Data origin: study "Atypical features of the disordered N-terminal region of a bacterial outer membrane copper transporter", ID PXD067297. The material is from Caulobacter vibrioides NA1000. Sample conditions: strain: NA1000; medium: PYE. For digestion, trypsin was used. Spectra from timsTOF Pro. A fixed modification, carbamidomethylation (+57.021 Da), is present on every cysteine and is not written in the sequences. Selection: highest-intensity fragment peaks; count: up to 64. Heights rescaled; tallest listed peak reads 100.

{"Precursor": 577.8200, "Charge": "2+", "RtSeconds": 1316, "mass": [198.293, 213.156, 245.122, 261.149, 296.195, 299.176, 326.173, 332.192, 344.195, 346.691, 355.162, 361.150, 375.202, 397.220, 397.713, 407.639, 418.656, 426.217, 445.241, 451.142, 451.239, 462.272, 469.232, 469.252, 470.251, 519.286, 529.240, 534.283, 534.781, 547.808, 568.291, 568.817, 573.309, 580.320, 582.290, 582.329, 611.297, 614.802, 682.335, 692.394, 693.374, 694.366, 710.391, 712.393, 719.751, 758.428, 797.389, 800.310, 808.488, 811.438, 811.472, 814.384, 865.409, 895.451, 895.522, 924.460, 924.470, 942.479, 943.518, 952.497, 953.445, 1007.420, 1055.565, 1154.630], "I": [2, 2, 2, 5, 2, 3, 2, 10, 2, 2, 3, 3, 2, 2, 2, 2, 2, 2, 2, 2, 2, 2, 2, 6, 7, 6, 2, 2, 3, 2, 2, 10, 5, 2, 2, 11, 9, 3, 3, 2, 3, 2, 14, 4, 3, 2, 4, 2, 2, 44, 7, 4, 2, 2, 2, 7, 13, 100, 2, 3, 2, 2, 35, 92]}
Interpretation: VIMTQLHAGGK [firm]
Formula: C50H87N15O14S
Calculated mass: 1153.6278 Da
Matched intensity: 74%
Bonds covered: 7 of 10
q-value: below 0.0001
From protein: DNA gyrase subunit B (gyrB, B8GXQ0)
Location: 98-108
Taxon: Caulobacter vibrioides
Specificity: one end was not made by the enzyme
Annotation: y_4 (332.19) | y_5 (469.25) | y_6 (582.33) | y_7 (710.39) | y_8 (811.44) | y_9 (942.48) | y_10 (1055.57) | b_2 (213.16) | b_3 (344.20) | b_4 (445.24) | b_5 (573.31) | y_7-NH3 (693.37) | y_8-H2O++ (397.22) | y_8-NH3++ (397.71) | y_9-H2O (924.47) | y_10-H2O++ (519.29) | precursor-H2O++ (568.82) | precursor (1154.63) | int MTQ (361.15)